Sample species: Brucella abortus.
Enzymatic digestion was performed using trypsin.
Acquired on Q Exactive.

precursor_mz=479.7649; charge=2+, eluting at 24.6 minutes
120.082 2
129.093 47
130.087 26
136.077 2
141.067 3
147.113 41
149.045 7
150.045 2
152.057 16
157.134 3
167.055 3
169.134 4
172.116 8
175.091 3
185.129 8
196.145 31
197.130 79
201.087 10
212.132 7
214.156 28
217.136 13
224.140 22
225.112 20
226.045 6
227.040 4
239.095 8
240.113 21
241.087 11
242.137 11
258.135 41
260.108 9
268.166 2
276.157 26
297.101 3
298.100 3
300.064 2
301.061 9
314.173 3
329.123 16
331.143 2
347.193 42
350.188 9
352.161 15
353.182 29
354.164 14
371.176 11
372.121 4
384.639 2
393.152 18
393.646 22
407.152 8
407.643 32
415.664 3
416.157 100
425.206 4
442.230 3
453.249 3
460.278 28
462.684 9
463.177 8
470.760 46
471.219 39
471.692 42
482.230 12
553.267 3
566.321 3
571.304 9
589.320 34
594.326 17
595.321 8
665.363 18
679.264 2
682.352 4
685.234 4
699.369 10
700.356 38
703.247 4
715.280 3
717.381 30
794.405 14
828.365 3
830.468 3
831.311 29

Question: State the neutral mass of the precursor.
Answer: Mass (neutral) 957.515 Da, computed as (m/z − 1.00728) × 2.

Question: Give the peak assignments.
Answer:
  147.11 y(1) +K
  276.16 y(2) +E
  347.19 y(3) +A
  460.28 y(4) +L
  589.32 y(5) +E
  717.38 y(6) +Q
  830.47 y(7) +L
  130.09 y(1)-NH3
  699.37 y(6)-H2O
  700.36 y(6)-NH3
  350.19 y(6)-H2O^2
  224.14 b(2)-H2O
  353.18 b(3)-NH3
  482.23 b(4)-NH3
  594.33 b(5)-H2O
  665.36 b(6)-H2O
  794.41 b(7)-H2O
  214.16 a(2)
  470.76 p-H2O^2
  314.17 internal ELA
  442.23 internal QELA

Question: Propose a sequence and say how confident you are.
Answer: QLQELAEK, 0.99